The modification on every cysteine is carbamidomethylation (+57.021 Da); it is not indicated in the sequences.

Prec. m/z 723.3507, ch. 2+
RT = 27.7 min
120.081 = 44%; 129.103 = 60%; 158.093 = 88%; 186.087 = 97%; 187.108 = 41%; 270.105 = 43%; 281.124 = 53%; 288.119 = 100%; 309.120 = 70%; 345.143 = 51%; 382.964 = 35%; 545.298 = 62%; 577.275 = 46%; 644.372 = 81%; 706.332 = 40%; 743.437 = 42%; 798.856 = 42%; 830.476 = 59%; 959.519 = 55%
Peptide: NAGDEESVVANNVK
Confidence in the match: fairly high
Mods: none
Chemical formula: C58H96N18O25
Mass error: +5.1 ppm
Matched intensity: 53%
Backbone bonds with an ion: 6 of 13
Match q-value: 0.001
Order taken from the database: N1-A2, G3-E5, A10-K14
Interpreted peaks: y5 (545.298), y6 (644.372), y7 (743.437), y8 (830.476), y9 (959.519), b2 (186.087), y1-H2O (129.103), a2 (158.093), internal-SV (187.108)

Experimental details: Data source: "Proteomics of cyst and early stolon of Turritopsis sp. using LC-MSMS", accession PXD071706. Sample details: organism: Turritopsis sp; material: early stolon; treatment: mechanical injury. Digestion: trypsin. Mass spectrometer LTQ Orbitrap, fragmentation HCD.